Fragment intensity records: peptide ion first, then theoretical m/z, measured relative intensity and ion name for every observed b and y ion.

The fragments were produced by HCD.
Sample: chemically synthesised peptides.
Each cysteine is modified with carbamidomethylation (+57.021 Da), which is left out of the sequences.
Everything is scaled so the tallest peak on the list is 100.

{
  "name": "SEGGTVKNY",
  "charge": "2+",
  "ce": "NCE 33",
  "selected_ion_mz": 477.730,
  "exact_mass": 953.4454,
  "ions": [[182.081,67,"y1"],[217.082,100,"b2"],[274.103,13,"b3"],[296.124,17,"y2"],[424.219,62,"y3"],[523.287,16,"y4"],[738.378,72,"y7"],[773.379,9,"b8"]]
}

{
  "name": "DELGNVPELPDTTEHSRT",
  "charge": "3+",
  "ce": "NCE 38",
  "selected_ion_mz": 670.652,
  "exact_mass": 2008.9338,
  "ions": [[120.066,1,"y1"],[245.077,65,"b2"],[250.632,1,"y4++"],[276.167,3,"y2"],[358.161,8,"b3"],[363.199,8,"y3"],[365.678,1,"y6++"],[415.182,6,"b4"],[416.201,5,"y7++"],[473.715,3,"y8++"],[500.258,16,"y4"],[522.241,35,"y9++"],[529.225,5,"b5"],[578.783,15,"y10++"],[628.294,7,"b6"],[629.300,10,"y5"],[643.305,1,"y11++"],[691.831,13,"y12++"],[730.348,13,"y6"],[831.396,32,"y7"],[946.422,14,"y8"],[1043.475,100,"y9"],[1156.559,11,"y10"],[1285.602,5,"y11"],[1382.655,9,"y12"]]
}

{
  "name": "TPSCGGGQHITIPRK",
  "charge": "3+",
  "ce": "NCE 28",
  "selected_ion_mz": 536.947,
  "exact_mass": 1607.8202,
  "ions": [[147.113,6,"y1"],[199.108,25,"b2"],[286.140,5,"b3"],[364.245,5,"y6++"],[400.267,15,"y3"],[432.774,10,"y7++"],[441.680,49,"b9++"],[446.170,3,"b4"],[498.222,20,"b10++"],[513.351,8,"y4"],[548.746,2,"b11++"],[553.825,6,"y10++"],[582.336,53,"y11++"],[605.288,2,"b12++"],[614.398,71,"y5"],[662.351,39,"y12++"],[705.867,100,"y13++"],[727.482,21,"y6"],[745.293,10,"b8"],[754.394,20,"y14++"],[864.541,3,"y7"],[882.352,6,"b9"]]
}

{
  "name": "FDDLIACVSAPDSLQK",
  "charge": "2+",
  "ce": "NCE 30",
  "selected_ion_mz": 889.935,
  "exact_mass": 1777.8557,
  "ions": [[147.113,15,"y1"],[263.103,11,"b2"],[275.171,9,"y2"],[378.130,100,"b3"],[475.287,17,"y4"],[491.214,49,"b4"],[604.298,11,"b5"],[675.335,9,"b6"],[687.367,85,"y6"],[758.404,34,"y7"],[845.436,62,"y8"],[944.505,20,"y9"],[1104.535,44,"y10"],[1175.573,82,"y11"],[1288.657,20,"y12"]]
}

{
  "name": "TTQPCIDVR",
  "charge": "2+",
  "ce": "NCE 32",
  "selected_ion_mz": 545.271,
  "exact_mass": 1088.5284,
  "ions": [[203.103,9,"b2"],[274.187,42,"y2"],[380.195,9,"y6++"],[662.329,7,"y5"],[759.382,100,"y6"],[887.440,12,"y7"]]
}

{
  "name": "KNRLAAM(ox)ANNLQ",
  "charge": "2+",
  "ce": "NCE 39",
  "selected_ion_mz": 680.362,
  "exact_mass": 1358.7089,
  "ions": [[147.076,100,"y1"],[260.160,27,"y2"],[399.246,11,"b3"],[436.742,11,"b8++"],[493.764,18,"b9++"],[512.330,5,"b4"],[550.785,22,"b10++"],[583.367,14,"b5"],[607.327,5,"b11++"],[872.477,10,"b8"],[986.520,8,"b9"],[1100.563,13,"b10"]]
}

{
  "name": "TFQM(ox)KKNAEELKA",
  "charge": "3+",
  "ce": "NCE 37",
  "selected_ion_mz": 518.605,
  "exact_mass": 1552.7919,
  "ions": [[218.150,100,"y2"],[249.123,49,"b2"],[331.234,31,"y3"],[377.182,13,"b3"],[447.729,8,"b7++"],[451.751,7,"y8++"],[460.277,10,"y4"],[483.247,7,"b8++"],[515.798,9,"y9++"],[547.769,6,"b9++"],[589.316,25,"y10++"],[589.319,25,"y5"],[653.345,7,"y11++"],[660.356,12,"y6"],[774.399,15,"y7"],[894.450,15,"b7"],[902.494,7,"y8"],[1030.589,7,"y9"]]
}

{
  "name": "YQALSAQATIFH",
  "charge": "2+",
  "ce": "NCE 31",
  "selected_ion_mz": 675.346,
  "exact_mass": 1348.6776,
  "ions": [[156.077,48,"y1"],[292.129,100,"b2"],[303.145,40,"y2"],[358.690,1,"y6++"],[363.166,69,"b3"],[416.229,12,"y3"],[476.250,4,"b4"],[517.277,13,"y4"],[588.314,16,"y5"],[634.320,2,"b6"],[716.373,7,"y6"],[787.410,15,"y7"],[874.442,37,"y8"],[987.526,24,"y9"],[1058.563,43,"y10"]]
}